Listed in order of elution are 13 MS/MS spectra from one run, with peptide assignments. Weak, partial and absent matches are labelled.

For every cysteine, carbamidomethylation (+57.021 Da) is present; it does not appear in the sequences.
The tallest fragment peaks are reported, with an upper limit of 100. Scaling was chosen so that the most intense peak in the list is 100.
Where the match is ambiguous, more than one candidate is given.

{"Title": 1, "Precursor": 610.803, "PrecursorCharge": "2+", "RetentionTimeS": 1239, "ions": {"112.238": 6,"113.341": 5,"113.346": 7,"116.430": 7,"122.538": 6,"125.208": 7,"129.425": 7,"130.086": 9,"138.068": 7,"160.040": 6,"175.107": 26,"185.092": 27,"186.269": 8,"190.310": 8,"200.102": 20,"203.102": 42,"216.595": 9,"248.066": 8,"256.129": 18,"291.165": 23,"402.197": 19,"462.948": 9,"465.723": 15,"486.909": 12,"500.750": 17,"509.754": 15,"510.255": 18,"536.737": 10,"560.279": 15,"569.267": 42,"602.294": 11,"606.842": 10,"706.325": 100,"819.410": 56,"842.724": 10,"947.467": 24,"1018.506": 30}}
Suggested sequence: no confident match

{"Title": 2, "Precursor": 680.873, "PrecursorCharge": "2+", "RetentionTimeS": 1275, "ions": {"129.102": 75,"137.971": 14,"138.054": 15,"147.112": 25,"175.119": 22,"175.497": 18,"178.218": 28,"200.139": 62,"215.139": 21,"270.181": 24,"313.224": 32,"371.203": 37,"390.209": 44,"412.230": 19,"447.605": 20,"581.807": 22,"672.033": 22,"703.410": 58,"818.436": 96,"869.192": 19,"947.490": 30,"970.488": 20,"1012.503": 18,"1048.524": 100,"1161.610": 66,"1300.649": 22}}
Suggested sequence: AKITEN[Deamidated]GKLTER, very strong
Elemental formula: C57H101N17O21; Monoisotopic mass: 1359.7358 Da; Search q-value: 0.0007
Annotated peaks:
mz,ion
175.119,y1
703.410,y6
818.436,y7
1048.524,y9
1161.610,y10
200.139,b2
313.224,b3
215.139,int. IT

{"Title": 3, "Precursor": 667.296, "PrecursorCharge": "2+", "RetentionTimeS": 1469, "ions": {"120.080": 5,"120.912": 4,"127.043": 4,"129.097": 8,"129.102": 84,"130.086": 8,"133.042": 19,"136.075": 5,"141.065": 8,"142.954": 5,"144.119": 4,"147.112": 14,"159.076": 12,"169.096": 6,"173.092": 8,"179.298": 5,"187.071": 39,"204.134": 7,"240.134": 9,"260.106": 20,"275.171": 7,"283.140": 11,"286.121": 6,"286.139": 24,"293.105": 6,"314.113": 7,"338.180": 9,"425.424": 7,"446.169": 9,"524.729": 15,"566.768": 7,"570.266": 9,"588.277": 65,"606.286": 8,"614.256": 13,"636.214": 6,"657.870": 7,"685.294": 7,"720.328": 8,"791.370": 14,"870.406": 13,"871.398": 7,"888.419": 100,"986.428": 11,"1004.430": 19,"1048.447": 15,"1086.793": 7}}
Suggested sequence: GEVCPANW[Oxidation]EAGK, moderate
Annotated peaks:
mz,ion
147.112,y1
204.134,y2
275.171,y3
606.286,y5
720.328,y6
791.370,y7
888.419,y8
1048.447,y9
524.729,y9²⁺
187.071,b2
286.139,b3
446.169,b4
614.256,b6
129.102,y1-H2O
130.086,y1-NH3
588.277,y5-H2O
870.406,y8-H2O
871.398,y8-NH3
159.076,a2
169.096,int. PA
260.106,int. VC
283.140,int. PAN
685.294,int. PANW[Oxidation]EA
133.042,imm C(cam)

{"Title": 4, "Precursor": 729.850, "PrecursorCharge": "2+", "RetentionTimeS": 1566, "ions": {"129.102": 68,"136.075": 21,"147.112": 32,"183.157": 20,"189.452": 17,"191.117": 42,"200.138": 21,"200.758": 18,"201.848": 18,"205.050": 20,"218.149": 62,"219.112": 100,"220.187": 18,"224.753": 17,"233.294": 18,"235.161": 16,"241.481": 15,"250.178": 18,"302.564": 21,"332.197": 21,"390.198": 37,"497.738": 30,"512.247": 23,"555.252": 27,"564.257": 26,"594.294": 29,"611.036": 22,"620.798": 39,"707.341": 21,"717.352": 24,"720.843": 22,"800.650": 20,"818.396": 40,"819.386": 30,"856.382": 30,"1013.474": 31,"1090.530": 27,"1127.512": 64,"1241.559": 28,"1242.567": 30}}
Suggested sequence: FAINGHTDNVGN[Deamidated]AK, very strong
Elemental formula: C62H95N19O22; Monoisotopic mass: 1457.6899 Da
Annotated peaks:
mz,ion
147.112,y1
218.149,y2
390.198,y4
819.386,y8
1013.474,y10
1127.512,y11
564.257,y11²⁺
620.798,y12²⁺
219.112,b2
332.197,b3
856.382,b8
1241.559,b12
129.102,y1-H2O
200.138,y2-H2O
555.252,b11-NH3²⁺
191.117,a2
720.843,parent-H2O²⁺
1242.567,b12+i

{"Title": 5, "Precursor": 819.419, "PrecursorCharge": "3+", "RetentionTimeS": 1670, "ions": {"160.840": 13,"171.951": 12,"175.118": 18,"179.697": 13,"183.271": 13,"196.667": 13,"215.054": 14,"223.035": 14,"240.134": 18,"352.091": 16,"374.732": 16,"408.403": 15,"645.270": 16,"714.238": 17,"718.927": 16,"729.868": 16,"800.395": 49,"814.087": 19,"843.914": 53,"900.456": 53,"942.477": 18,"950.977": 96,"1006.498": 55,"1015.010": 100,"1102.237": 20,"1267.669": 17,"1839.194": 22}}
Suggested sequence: LGEKQTLSPAEQEEW[Oxidation]NRVVAR, very weak
Annotated peaks:
mz,ion
175.118,y1
800.395,y13²⁺
843.914,y14²⁺
900.456,y15²⁺
950.977,y16²⁺
1015.010,y17²⁺
1006.498,y17-NH3²⁺

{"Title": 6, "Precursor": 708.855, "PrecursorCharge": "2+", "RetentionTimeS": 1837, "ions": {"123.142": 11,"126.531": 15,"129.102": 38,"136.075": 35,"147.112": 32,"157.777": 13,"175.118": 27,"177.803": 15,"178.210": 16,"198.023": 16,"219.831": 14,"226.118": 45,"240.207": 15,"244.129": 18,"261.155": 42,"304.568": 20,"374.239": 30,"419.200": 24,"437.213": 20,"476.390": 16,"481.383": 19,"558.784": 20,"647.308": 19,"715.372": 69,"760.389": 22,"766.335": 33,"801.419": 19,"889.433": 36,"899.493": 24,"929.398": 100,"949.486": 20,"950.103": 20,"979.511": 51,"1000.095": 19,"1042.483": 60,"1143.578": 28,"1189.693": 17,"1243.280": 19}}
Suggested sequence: ALDHAEEYIINK at M+1, strong
Elemental formula: C63H98N16O21; Monoisotopic mass: 1414.7092 Da; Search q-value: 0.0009
Annotated peaks:
mz,ion
147.112,y1
261.155,y2
374.239,y3
979.511,y8
558.784,y9²⁺
437.213,b4
766.335,b7
929.398,b8
1042.483,b9
129.102,y1-H2O
244.129,y2-NH3
419.200,b4-H2O
136.075,imm Y

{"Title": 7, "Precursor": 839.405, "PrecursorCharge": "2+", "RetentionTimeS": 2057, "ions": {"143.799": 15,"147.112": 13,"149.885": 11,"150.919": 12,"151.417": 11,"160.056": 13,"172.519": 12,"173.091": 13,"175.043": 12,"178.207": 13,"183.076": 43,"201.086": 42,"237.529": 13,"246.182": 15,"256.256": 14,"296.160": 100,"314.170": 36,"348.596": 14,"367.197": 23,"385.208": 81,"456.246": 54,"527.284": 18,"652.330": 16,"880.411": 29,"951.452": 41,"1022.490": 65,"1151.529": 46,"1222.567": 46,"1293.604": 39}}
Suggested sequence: [Acetyl]-ASLAAAEAANNQDYVK, strong
Elemental formula: C71H112N20O27; Monoisotopic mass: 1676.8006 Da; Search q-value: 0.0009
Annotated peaks:
mz,ion
147.112,y1
246.182,y2
652.330,y5
880.411,y7
951.452,y8
1022.490,y9
1151.529,y10
1222.567,y11
1293.604,y12
201.086,b2
314.170,b3
385.208,b4
456.246,b5
527.284,b6
183.076,b2-H2O
296.160,b3-H2O
367.197,b4-H2O
173.091,a2

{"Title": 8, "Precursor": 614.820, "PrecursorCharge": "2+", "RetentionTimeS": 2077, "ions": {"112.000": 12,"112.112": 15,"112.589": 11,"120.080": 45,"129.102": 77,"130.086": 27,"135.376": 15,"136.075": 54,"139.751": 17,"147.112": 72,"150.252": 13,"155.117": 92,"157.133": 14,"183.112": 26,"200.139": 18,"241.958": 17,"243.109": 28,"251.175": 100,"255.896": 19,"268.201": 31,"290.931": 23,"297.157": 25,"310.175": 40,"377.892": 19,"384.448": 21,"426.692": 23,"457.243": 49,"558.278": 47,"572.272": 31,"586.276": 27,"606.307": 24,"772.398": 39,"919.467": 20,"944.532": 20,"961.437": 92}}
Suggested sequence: [Delta:H(2)C(2)]-IKNQFDFYK, moderate
Annotated peaks:
mz,ion
147.112,y1
310.175,y2
457.243,y3
572.272,y4
961.437,y7
268.201,b2
772.398,b6
919.467,b7
129.102,y1-H2O
130.086,y1-NH3
251.175,b2-NH3
112.112,a1
606.307,parent-NH3²⁺
243.109,int. NQ
120.080,imm F
136.075,imm Y

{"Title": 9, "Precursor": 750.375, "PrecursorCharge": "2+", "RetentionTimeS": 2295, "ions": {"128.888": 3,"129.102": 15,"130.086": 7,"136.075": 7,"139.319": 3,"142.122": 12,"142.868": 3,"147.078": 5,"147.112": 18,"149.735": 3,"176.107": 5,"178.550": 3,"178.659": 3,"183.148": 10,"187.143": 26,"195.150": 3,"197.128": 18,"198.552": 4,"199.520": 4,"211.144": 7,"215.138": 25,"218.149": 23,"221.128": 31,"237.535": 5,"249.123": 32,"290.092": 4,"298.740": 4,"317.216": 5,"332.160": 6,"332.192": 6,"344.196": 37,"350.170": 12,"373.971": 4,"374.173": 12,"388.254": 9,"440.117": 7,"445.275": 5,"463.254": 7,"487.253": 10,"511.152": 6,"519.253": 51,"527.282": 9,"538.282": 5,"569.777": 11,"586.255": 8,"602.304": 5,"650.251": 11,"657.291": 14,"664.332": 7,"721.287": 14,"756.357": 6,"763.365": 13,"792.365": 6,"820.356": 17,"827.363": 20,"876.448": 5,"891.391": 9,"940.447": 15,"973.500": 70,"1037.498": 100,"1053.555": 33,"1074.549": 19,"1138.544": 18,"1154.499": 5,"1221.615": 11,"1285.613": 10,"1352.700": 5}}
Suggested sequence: LTFTPIM[Dioxidation]M[Oxidation]EAVAK, strong
Elemental formula: C66H110N14O21S2; Monoisotopic mass: 1498.7411 Da; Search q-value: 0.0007
Annotated peaks:
mz,ion
147.112,y1
218.149,y2
317.216,y3
388.254,y4
664.332,y6
827.363,y7
940.447,y8
1037.498,y9
519.253,y9²⁺
1138.544,y10
569.777,y10²⁺
1285.613,y11
215.138,b2
463.254,b4
129.102,y1-H2O
130.086,y1-NH3
763.365,y7-CH4SO
876.448,y8-CH4SO
973.500,y9-CH4SO
487.253,y9-CH4SO²⁺
1074.549,y10-CH4SO
1221.615,y11-CH4SO
197.128,b2-H2O
344.196,b3-H2O
187.143,a2
183.148,int. PI-CO
211.144,int. PI
221.128,int. TF-CO
249.123,int. TF
332.160,int. TFT-H2O
350.170,int. TFT
374.173,int. PIM[Dioxidation]
440.117,int. M[Dioxidation]M[Oxidation]E
511.152,int. M[Dioxidation]M[Oxidation]EA
650.251,int. PIM[Dioxidation]M[Oxidation]E
721.287,int. PIM[Dioxidation]M[Oxidation]EA

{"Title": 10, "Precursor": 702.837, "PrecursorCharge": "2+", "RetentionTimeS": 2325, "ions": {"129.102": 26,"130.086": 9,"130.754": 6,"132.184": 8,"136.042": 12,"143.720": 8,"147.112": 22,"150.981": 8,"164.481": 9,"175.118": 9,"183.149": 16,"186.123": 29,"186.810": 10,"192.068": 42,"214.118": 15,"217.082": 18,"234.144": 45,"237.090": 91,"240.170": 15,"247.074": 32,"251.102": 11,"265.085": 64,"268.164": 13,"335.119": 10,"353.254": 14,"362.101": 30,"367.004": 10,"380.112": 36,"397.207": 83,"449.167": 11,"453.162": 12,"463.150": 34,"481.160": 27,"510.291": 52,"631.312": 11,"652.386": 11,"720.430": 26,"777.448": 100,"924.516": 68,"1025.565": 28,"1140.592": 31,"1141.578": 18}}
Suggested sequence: M[Dioxidation]TDTFGPIIYSK, strong
Elemental formula: C63H97N13O21S; Monoisotopic mass: 1403.6643 Da; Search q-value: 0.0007
Annotated peaks:
mz,ion
147.112,y1
234.144,y2
397.207,y3
510.291,y4
720.430,y6
777.448,y7
924.516,y8
1025.565,y9
1140.592,y10
265.085,b2
380.112,b3
481.160,b4
129.102,y1-H2O
130.086,y1-NH3
247.074,b2-H2O
362.101,b3-H2O
463.150,b4-H2O
136.042,a1
237.090,a2
453.162,a4
217.082,int. TD
251.102,int. YS
268.164,int. GPI

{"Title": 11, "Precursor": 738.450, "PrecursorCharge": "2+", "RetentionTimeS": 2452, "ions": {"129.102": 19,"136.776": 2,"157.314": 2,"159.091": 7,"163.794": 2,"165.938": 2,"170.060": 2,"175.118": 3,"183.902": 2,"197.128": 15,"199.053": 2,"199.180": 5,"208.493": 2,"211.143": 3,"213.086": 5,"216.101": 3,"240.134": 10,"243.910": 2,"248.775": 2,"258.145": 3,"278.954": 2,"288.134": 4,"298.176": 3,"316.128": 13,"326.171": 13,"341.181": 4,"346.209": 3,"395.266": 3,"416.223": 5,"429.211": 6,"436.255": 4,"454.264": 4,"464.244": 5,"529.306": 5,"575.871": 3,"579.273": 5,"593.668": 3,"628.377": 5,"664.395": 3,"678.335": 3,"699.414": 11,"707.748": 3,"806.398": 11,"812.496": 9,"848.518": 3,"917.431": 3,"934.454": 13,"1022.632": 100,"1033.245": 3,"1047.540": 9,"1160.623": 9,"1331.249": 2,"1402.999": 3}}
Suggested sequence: [Delta:H(2)C(2)]-LGEKPIIAVLPGSR, strong
Monoisotopic mass: 1474.8871 Da; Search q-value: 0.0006
Annotated peaks:
mz,ion
175.118,y1
416.223,y4
529.306,y5
628.377,y6
699.414,y7
812.496,y8
1022.632,y10
575.871,y11²⁺
197.128,b2
326.171,b3
454.264,b4
664.395,b6
848.518,b8
436.255,b4-H2O
298.176,a3
211.143,int. PI
240.134,int. EK-H2O
258.145,int. EK
395.266,int. PIIA

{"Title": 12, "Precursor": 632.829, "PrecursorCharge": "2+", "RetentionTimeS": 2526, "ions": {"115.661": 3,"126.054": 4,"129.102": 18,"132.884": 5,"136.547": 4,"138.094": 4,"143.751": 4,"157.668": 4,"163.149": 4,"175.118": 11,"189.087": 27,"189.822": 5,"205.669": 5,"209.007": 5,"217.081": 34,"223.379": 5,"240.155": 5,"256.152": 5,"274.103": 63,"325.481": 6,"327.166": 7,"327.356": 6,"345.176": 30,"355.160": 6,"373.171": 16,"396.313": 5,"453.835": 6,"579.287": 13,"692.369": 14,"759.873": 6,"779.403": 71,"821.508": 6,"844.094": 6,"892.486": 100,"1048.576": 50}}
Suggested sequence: SEGVISLNE[Methyl]FR, strong
Elemental formula: C55H89N15O19; Monoisotopic mass: 1263.6459 Da; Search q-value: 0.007
Annotated peaks:
mz,ion
175.118,y1
579.287,y4
692.369,y5
779.403,y6
892.486,y7
1048.576,y9
217.081,b2
274.103,b3
373.171,b4
355.160,b4-H2O
189.087,a2
345.176,a4

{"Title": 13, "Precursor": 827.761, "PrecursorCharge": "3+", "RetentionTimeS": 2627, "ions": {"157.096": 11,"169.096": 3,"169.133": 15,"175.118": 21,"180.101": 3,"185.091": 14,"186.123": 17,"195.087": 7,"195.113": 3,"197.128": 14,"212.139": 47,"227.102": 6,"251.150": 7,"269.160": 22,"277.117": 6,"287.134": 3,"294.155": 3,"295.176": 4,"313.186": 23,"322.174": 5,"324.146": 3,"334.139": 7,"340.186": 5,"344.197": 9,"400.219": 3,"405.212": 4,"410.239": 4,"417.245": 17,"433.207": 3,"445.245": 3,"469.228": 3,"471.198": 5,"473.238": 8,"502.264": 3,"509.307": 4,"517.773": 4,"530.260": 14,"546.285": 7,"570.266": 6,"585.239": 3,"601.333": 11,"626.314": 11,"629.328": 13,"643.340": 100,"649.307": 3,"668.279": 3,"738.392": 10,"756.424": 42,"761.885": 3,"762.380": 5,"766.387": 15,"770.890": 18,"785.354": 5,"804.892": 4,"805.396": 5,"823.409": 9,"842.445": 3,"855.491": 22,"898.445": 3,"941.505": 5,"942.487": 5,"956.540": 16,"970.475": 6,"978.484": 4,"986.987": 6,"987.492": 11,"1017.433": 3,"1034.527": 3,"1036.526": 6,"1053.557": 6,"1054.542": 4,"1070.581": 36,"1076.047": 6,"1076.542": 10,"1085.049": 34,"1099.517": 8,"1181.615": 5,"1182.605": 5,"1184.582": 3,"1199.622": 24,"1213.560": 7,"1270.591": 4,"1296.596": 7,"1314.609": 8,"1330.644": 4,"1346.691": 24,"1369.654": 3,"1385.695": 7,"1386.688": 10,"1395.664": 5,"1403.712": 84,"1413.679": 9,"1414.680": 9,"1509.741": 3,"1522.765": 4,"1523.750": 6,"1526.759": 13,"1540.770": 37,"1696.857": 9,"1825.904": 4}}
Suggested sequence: [Delta:H(2)C(2)]-TGKPVFEGVHGFENTVIPELER, weak
Annotated peaks:
mz,ion
175.118,y1
417.245,y3
546.285,y4
643.340,y5
322.174,y5²⁺
756.424,y6
855.491,y7
956.540,y8
1070.581,y9
1199.622,y10
1346.691,y11
1403.712,y12
1540.770,y13
770.890,y13²⁺
1696.857,y15
1825.904,y16
986.987,y17²⁺
1036.526,y18²⁺
1085.049,y19²⁺
185.091,b2
313.186,b3
157.096,b3²⁺
410.239,b4
509.307,b5
842.445,b8
941.505,b9
287.134,y2-NH3
400.219,y3-NH3
626.314,y5-NH3
1053.557,y9-NH3
1181.615,y10-H2O
1182.605,y10-NH3
1385.695,y12-H2O
1386.688,y12-NH3
1522.765,y13-H2O
1523.750,y13-NH3
761.885,y13-H2O²⁺
762.380,y13-NH3²⁺
978.484,y17-NH3²⁺
1076.047,y19-H2O²⁺
1076.542,y19-NH3²⁺
295.176,b3-H2O
804.892,b15-H2O²⁺
169.133,int. PV-CO
186.123,int. GK
195.087,int. HG
197.128,int. PV
227.102,int. PE
277.117,int. FE
294.155,int. GVH
334.139,int. FEG
340.186,int. IPE
344.197,int. PVF
433.207,int. VFEG
469.228,int. PELE
471.198,int. HGFE
473.238,int. PVFE
530.260,int. PVFEG
629.328,int. PVFEGV
805.396,b15-H2O²⁺+i
987.492,y17²⁺+i

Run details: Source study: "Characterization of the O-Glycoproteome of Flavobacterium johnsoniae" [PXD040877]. Source species: Flavobacterium johnsoniae UW101. Recorded for this sample: strain: UW101; extract: SDS-PAGE gel bands, trypsin digest. Digestion of the proteins employed trypsin. Instrument of acquisition: Orbitrap Fusion Lumos.